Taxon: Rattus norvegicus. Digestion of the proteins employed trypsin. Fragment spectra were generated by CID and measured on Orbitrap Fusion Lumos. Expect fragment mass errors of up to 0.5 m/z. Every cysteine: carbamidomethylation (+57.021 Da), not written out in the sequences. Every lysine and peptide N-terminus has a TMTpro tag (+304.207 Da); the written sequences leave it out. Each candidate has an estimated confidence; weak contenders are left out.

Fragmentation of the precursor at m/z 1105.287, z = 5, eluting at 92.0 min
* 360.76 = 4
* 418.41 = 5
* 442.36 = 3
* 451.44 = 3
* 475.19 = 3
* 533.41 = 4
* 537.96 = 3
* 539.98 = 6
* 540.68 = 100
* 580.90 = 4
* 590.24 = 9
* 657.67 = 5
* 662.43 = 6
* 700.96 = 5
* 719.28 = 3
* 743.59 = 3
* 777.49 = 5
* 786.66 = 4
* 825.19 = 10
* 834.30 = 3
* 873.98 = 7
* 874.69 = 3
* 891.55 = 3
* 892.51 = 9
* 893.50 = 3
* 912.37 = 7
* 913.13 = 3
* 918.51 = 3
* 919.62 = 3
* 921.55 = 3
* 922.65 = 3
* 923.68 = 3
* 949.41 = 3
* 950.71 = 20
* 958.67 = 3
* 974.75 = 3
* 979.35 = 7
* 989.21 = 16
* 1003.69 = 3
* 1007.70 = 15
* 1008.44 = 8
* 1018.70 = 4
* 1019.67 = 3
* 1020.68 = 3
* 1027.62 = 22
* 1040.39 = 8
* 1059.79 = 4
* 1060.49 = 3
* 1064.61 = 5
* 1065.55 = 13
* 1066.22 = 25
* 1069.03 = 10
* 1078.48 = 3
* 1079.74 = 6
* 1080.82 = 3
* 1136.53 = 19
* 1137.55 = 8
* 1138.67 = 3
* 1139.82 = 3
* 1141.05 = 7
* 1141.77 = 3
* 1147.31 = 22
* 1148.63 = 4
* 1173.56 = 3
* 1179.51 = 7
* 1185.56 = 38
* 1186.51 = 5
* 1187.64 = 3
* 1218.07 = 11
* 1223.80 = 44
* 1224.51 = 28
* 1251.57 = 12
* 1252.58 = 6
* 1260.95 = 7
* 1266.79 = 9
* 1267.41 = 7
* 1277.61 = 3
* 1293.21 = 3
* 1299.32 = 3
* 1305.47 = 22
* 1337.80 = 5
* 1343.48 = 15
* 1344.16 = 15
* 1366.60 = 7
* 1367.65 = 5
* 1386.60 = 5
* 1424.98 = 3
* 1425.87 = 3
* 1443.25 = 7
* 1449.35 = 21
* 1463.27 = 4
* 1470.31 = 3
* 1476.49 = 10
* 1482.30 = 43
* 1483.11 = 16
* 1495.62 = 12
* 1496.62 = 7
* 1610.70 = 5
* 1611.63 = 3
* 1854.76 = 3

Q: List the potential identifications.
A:
#1 LDEDDDEDDEDDEDDEDDDDDDFDEEETEEKVPVKK (0.99)

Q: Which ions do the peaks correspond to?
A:
b1: 418.41
y1: 451.44
b2: 533.41
y4++: 540.68
y5++: 590.24
b3: 662.43
b4: 777.49
b5: 892.51
b5 iso1: 893.50
b6: 1007.70
y18+++: 1027.62
y19+++: 1065.55
y4: 1079.74
y4 iso1: 1080.82
b7: 1136.53
b7 iso1: 1137.55
y21+++: 1147.31
y22+++: 1185.56
y23+++: 1223.80
b8: 1251.57
b8 iso1: 1252.58
y24+++: 1266.79
y26+++: 1343.48
b9: 1366.60
b9 iso1: 1367.65
b10: 1495.62
b10 iso1: 1496.62
b11: 1610.70
b11 iso1: 1611.63
b13: 1854.76

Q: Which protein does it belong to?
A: Nucleophosmin (Npm1, P13084), residues 158 to 193.